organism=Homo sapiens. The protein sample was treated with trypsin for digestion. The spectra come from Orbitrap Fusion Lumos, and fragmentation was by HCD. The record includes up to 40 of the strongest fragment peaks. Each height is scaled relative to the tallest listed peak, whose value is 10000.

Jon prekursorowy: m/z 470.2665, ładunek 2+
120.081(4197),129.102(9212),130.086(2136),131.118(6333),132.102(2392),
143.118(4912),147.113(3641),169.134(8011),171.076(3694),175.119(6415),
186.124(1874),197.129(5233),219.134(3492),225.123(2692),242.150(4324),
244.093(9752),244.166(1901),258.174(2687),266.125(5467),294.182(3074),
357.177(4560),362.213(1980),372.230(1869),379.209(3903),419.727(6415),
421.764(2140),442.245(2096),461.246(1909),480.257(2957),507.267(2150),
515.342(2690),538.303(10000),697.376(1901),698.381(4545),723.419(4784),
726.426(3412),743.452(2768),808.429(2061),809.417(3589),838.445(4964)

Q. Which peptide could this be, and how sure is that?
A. LQGAHLTSI
Probability correct: 98%

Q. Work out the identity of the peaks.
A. 132.102 is y1, 219.134 is y2, 225.123 is b2-NH3, 242.150 is b2, 507.267 is b5, 698.381 is y7, 808.429 is b8, 809.417 is y8-NH3

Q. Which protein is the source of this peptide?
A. Versican core protein (VCAN, P13611), residues 3199 to 3207.

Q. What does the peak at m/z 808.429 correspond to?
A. The annotation at m/z 808.429 is b8, which stands for the first 8 residues (LQGAHLTS), charge 1+.